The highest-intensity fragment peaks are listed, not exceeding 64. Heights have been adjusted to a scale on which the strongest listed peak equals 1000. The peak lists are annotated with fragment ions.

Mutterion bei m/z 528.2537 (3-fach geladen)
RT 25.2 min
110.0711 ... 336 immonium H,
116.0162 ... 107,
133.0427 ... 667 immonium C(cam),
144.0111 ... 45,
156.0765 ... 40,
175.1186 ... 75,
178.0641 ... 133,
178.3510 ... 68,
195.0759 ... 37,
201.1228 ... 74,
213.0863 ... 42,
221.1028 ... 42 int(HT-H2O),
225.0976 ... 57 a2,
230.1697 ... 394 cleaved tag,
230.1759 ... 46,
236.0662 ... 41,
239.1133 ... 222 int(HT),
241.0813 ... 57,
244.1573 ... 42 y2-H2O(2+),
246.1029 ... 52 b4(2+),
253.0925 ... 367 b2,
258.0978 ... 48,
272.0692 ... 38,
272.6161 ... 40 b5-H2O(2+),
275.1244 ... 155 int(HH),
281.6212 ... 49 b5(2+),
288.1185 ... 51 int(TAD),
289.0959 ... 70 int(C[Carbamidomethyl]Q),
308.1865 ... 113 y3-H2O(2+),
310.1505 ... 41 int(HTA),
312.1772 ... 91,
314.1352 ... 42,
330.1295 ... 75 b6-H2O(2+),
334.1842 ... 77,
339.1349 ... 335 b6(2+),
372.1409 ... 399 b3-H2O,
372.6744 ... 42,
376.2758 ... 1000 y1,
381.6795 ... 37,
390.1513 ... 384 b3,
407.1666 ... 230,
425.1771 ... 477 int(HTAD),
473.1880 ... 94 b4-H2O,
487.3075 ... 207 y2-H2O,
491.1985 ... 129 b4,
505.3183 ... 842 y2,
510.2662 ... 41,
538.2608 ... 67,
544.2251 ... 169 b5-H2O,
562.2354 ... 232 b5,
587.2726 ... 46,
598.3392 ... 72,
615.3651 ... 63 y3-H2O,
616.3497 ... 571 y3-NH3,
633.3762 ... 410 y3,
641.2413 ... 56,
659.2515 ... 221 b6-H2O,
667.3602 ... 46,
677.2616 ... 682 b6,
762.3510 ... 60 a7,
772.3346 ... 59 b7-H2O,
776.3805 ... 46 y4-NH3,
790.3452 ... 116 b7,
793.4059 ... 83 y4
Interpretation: DHHTADLC[Carbamidomethyl]QEK[TMT6plex] (prob. 99%)
PTMs: carbamidomethylation on C8 and a TMT 6/10/11-plex tag on K11 | Error: -1.0 ppm | Matched intensity: 85% | Bonds covered: 9 of 10 | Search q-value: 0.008 | Neutral mass: 1581.739 Da | Residues the ladder does not order: D1-H2

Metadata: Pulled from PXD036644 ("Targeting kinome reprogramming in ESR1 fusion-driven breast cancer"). Species listed for the study: Homo sapiens and Mus musculus. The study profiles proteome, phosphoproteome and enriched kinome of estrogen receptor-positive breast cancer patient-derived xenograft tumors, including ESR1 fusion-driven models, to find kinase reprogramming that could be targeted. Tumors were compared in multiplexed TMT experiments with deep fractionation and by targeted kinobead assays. Sample conditions: material: patient-derived xenograft tumor; clinical group: ER-positive breast cancer; fraction: 04. Proteins were proteolysed with trypsin. The fragmentation method was HCD, and the measurements were made on LTQ Orbitrap.